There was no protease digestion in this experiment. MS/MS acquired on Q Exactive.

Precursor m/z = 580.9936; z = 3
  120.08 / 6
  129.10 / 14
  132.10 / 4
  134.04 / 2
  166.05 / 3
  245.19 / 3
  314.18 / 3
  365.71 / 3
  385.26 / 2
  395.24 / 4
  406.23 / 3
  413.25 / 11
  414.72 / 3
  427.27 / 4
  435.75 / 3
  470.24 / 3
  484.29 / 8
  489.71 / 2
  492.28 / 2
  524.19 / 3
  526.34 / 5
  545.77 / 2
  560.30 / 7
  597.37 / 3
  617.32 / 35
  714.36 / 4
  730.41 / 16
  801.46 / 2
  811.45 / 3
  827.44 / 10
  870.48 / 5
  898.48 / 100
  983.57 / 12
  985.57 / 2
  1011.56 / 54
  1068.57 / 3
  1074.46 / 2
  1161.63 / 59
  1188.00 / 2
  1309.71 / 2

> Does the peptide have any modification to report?
No.

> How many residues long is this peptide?
It contains 17 residues.

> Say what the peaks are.
  134.04 y1
  560.30 y6
  617.32 y7
  730.41 y8
  365.71 y8^2+
  470.24 b4
  714.36 b6
  827.44 b7
  898.48 b8
  1011.56 b9
  1309.71 b13
  413.25 y9-H2O^2+
  870.48 a8
  983.57 a9
  314.18 internal-GGAK
  120.08 immonium F

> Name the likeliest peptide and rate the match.
SPERPFLAILGGAKVAD
Probability: 99%